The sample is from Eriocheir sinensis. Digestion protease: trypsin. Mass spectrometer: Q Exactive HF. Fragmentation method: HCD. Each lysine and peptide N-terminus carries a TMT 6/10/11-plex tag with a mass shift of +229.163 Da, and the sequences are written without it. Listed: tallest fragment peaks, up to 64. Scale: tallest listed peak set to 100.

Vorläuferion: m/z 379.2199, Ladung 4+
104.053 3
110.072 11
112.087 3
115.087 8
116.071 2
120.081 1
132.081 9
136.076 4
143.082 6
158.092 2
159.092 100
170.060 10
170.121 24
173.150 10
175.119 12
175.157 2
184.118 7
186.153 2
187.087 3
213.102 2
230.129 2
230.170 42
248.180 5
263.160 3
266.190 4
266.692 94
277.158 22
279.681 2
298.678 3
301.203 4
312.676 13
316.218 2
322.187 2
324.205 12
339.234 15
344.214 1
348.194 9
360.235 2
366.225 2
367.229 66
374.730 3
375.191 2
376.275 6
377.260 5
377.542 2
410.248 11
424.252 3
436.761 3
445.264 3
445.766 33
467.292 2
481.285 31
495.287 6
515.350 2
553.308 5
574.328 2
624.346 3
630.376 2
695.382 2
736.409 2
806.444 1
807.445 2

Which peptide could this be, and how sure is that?
HWAAATN(deam)KR - 0.99

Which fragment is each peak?
immonium H at 110.072; immonium R-NH3 at 112.087; internal-AA-CO at 115.087; internal-AA at 143.082; y1-NH3 at 158.092; immonium W at 159.092; y1 at 175.119; b1++ at 184.118; cleaved tag at 230.170; y2++ at 266.692; b2++ at 277.158; b3++ at 312.676; y3++ at 324.205; a1 at 339.234; b4++ at 348.194; b1 at 367.229; y4++ at 374.730; y5++ at 410.248; y6-H2O++ at 436.761; y6++ at 445.766; y7++ at 481.285; y2-NH3 at 515.350; b2 at 553.308; y8++ at 574.328; b3 at 624.346; y3-NH3 at 630.376; b4 at 695.382

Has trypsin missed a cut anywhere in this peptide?
The count is 1, after K8.

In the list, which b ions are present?
b1, b2, b3 and b4.

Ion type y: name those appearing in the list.
y1, y2, y3, y4, y5, y6, y7 and y8.